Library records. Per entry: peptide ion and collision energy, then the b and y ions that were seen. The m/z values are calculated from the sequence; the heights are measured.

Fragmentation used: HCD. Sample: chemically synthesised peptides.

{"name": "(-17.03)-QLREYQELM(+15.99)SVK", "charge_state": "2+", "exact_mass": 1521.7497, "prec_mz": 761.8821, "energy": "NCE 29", "moz": [147.1128, 225.1234, 246.1812, 333.2133, 381.2245, 401.1981, 465.7194, 480.2487, 510.2671, 522.2615, 593.3327, 595.7792, 639.2952, 649.8241, 673.3304, 688.8294, 722.3753, 801.3890, 850.4339, 930.4316, 1013.4972, 1043.5156, 1142.5398, 1190.5510, 1277.5830, 1376.6515], "RelativeIntensity": [85, 4, 37, 56, 9, 9, 37, 21, 9, 31, 18, 28, 5, 2, 18, 4, 12, 33, 6, 100, 4, 70, 3, 24, 24, 26], "ion": ["y1+", "b2+", "y2+", "y3+", "b3+", "b6++", "b7++", "y4+", "b4+", "b8++", "y5+", "b9++", "b10++", "y10++", "b5+", "b11++", "y6+", "b6+", "y7+", "b7+", "y8+", "b8+", "y9+", "b9+", "b10+", "b11+"]}

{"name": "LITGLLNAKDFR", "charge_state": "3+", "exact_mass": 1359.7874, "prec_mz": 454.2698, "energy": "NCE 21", "moz": [227.1754, 322.1874, 432.2403, 488.7823, 517.2931, 567.8170, 624.3589, 750.3893], "RelativeIntensity": [11, 12, 2, 1, 7, 100, 8, 2], "ion": ["b2+", "y2+", "y7++", "y8++", "y9++", "y10++", "y11++", "y6+"]}

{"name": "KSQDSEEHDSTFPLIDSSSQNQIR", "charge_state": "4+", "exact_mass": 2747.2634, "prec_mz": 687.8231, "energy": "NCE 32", "moz": [175.1190, 216.1343, 288.2030, 373.2012, 416.2616, 459.2198, 460.2332, 471.2016, 528.7151, 530.3045, 572.2311, 622.7549, 658.3631, 675.2944, 696.2891, 744.8155, 745.3951, 801.3575, 832.4272, 857.8996, 915.4130, 919.4592, 1034.4861, 1147.5702, 1391.5709], "RelativeIntensity": [35, 2, 15, 3, 8, 3, 2, 3, 10, 26, 12, 44, 22, 3, 100, 34, 36, 52, 23, 5, 8, 24, 40, 7, 4], "ion": ["y1+", "b2+", "y2+", "y6++", "y3+", "b4+", "y8++", "b8++", "b9++", "y4+", "b10++", "b11++", "y5+", "b6+", "b12++", "b13++", "y6+", "b14++", "y7+", "b15++", "b16++", "y8+", "y9+", "y10+", "b12+"]}

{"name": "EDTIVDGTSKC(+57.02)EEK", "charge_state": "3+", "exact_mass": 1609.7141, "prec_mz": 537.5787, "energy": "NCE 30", "moz": [147.1128, 245.0768, 276.1554, 346.1245, 441.2053, 469.7160, 527.2295, 565.2286, 576.7637, 633.3057, 683.8296, 693.3236, 741.3430, 780.3557, 881.4033, 938.4247, 1053.4517, 1152.5201], "RelativeIntensity": [17, 5, 8, 1, 9, 31, 48, 4, 100, 21, 11, 3, 4, 9, 3, 9, 11, 5], "ion": ["y1+", "b2+", "y2+", "b3+", "y7++", "y8++", "y9++", "y4+", "y10++", "y11++", "y12++", "y5+", "y13++", "y6+", "y7+", "y8+", "y9+", "y10+"]}

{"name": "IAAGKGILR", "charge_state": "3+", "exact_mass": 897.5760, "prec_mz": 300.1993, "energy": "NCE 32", "moz": [175.1190, 185.1284, 288.2030, 293.7054, 322.2161, 357.7347, 401.2871, 441.2820, 458.3085, 586.4035, 643.4250, 714.4621], "RelativeIntensity": [45, 5, 13, 5, 5, 14, 5, 6, 100, 11, 41, 6], "ion": ["y1+", "b2+", "y2+", "y5++", "y6++", "y7++", "y3+", "b5+", "y4+", "y5+", "y6+", "y7+"]}